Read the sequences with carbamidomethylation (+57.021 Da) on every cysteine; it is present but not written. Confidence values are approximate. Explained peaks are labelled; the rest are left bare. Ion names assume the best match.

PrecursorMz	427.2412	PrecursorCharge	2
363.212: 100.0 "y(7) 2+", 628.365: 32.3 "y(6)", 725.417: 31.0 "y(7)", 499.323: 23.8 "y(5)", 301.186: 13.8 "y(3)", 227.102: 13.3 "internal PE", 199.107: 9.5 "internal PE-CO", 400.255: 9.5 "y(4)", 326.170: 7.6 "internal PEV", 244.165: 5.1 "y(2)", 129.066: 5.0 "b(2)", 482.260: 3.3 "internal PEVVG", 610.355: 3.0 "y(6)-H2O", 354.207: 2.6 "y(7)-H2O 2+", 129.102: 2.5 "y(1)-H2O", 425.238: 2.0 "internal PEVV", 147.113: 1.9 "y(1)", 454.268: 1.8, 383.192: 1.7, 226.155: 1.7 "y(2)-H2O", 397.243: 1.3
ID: GAPEVVGPK (firm, 99%)
Modifications: none; Molecular formula: C38H64N10O12; Calculated monoisotopic mass: 852.4705 Da; Bonds covered: 7 of 8; Protein match: Protein ITPRID2 (ITPRID2, P28290); Protein positions: 1183-1191; Organism: Homo sapiens; Precursor neutral mass: 852.468 Da; Stretches of unproven order: G1-A2

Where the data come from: The sample analysed here came from Homo sapiens. Fragmentation mode: HCD.